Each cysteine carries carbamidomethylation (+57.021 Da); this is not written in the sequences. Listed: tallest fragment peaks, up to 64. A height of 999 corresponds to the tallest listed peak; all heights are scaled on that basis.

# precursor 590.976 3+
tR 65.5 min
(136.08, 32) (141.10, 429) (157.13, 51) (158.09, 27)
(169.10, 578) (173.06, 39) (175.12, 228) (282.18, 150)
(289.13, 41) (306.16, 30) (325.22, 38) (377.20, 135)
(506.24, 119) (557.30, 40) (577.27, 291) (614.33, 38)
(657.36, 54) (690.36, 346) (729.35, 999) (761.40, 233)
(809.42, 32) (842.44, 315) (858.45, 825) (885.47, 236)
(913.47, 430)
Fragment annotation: y1 = 175.12, y2 = 306.16, y3 = 377.20, y4 = 506.24, y5 = 577.27, y6 = 690.36, y7 = 761.40, y8 = 858.45, b5 = 557.30, b7 = 729.35, b8 = 842.44, b9 = 913.47, y1-NH3 = 158.09, y2-NH3 = 289.13, int(AP-CO) = 141.10, int(AP) = 169.10, int(GD) = 173.06, int(LAP) = 282.18
Proposed peptide: RVETAGDLAPALAEAMR, probability 0.99
Elemental formula: C74H127N23O25S
Calculated mass: 1769.9094 Da
Intensity explained: 92%
Bonds covered: 11 of 16
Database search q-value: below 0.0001
Residues whose order the peaks leave open: R1-A5, G6-D7

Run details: The sample was taken from Microbacterium sp. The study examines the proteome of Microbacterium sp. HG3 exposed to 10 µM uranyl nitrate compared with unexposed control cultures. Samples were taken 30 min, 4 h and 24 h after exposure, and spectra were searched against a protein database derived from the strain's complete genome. The sample: strain: HG3. The proteins had been digested by trypsin. The mass spectrometer was Q Exactive HF.